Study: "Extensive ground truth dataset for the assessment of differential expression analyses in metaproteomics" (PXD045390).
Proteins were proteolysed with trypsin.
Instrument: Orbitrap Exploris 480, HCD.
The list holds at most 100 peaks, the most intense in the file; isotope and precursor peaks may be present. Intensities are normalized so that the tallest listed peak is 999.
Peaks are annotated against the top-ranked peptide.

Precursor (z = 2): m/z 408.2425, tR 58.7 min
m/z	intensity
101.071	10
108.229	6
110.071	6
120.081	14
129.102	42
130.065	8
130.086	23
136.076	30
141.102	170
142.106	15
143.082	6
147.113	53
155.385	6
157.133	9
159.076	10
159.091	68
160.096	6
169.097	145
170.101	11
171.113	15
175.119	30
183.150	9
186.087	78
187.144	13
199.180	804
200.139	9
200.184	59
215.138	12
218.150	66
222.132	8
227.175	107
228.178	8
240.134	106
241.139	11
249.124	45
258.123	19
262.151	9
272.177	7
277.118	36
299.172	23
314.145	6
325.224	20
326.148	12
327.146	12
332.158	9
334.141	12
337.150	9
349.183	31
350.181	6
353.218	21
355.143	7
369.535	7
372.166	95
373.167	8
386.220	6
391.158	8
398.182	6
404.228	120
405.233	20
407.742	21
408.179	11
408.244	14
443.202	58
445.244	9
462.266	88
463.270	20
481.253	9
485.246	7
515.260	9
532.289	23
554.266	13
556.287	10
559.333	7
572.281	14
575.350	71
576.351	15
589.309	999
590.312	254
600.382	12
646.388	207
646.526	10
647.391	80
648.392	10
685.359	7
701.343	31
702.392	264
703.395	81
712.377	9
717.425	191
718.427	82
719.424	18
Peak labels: y1 at 147.113, y2 at 218.150, y3 at 404.228, y4 at 532.289, y5 at 589.309, y6 at 702.392, b2 at 227.175, y1-H2O at 129.102, y1-NH3 at 130.086, y2-H2O at 200.139, y3-H2O at 386.220, y4-NH3 at 515.260, y5-NH3 at 572.281, a2 at 199.180, p^2 at 408.244, internal IG at 171.113, internal GQ at 186.087, internal WA at 258.123, internal IGQ at 299.172, internal GQW at 372.166, internal GQWA at 443.202, imm Q at 101.071, imm W at 159.091, imm W 13C at 160.096, a2 13C at 200.184, b2 13C at 228.178, internal GQW 13C at 373.167, y3 13C at 405.233, y5 13C at 590.312, y6 13C at 703.395
Shortlist:
* LIGQWAK, 99%
Modified residues: none
Formula: C39H62N10O9
Theoretical neutral mass: 814.4701 Da
Share of listed intensity explained: 65%
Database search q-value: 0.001
Observed mass: 814.470 Da
Order taken from the database: none